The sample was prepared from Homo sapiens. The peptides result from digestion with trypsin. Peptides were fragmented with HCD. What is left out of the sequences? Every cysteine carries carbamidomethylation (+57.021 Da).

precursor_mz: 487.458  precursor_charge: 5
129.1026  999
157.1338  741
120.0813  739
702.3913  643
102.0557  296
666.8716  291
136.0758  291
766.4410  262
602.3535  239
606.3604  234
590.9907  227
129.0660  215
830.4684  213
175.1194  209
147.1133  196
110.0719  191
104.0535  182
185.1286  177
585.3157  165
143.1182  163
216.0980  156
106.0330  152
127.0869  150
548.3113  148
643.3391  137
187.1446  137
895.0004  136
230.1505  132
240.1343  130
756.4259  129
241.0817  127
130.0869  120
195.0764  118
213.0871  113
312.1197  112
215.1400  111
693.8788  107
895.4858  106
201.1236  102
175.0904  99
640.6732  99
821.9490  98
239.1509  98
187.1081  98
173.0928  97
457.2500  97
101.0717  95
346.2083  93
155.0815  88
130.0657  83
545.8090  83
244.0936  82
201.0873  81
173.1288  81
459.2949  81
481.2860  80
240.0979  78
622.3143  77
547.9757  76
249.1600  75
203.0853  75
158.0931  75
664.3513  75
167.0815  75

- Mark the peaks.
  m/z 175.1194: y1 +R
m/z 481.2860: y7 2+
m/z 545.8090: y8 2+ +E
m/z 602.3535: y9 2+ +L
m/z 666.8716: y10 2+ +E
m/z 702.3913: y11 2+ +A
m/z 766.4410: y12 2+ +K
m/z 830.4684: y13 2+ +Q
m/z 895.0004: y14 2+ +E
m/z 640.6732: y15 3+ +M
m/z 664.3513: y16 3+ +A
m/z 185.1286: b2 +AL
m/z 158.0931: y1-NH3
m/z 693.8788: y11-NH3 2+
m/z 821.9490: y13-NH3 2+
m/z 157.1338: a2
m/z 101.0717: immonium Q
m/z 102.0557: immonium E
m/z 104.0535: immonium M
m/z 120.0813: immonium F

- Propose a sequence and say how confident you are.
  ALEEAMEQKAELERLNKQFR (prob. 99%)
Probable second peptide in the scan: GLTKENLVFLAQK (3+, m/z 487.62): y1 147.1133, y3 346.2083, y4 459.2949, y5 606.3604, b6 643.3391, b7 756.4259